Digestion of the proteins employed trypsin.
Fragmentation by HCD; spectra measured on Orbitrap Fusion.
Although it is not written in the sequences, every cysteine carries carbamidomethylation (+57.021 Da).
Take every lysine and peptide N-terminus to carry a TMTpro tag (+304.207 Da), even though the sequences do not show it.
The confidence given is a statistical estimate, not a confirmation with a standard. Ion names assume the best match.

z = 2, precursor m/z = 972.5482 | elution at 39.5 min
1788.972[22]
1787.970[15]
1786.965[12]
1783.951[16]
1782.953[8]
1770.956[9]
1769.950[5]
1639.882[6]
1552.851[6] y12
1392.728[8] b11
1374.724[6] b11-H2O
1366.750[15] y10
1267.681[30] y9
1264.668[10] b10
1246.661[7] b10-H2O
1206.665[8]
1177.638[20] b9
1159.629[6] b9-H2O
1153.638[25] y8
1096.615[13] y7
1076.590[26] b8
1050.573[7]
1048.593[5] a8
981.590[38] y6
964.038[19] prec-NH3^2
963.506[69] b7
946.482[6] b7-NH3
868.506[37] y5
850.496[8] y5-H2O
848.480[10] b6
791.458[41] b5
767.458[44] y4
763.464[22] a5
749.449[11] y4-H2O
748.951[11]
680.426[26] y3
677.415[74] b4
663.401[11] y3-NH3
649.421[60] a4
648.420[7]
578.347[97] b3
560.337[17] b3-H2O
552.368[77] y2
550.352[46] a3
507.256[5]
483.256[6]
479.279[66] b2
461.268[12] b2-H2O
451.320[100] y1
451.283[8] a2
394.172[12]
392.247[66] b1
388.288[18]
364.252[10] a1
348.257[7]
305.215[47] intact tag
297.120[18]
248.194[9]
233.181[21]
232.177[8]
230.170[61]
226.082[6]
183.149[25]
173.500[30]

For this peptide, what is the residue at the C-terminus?
K, that is, lysine.

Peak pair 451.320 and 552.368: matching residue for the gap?
The match is threonine (T): gap 101.048, residue mass 101.048.

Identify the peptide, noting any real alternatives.
1. SSVVNGDLTSQTK (prob. 0.99)

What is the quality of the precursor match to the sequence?
Taking 972.5483 as the calculated m/z, the error equals -0.1 ppm.

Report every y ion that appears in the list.
y1, y2, y3, y4, y5, y6, y7, y8, y9, y10 and y12.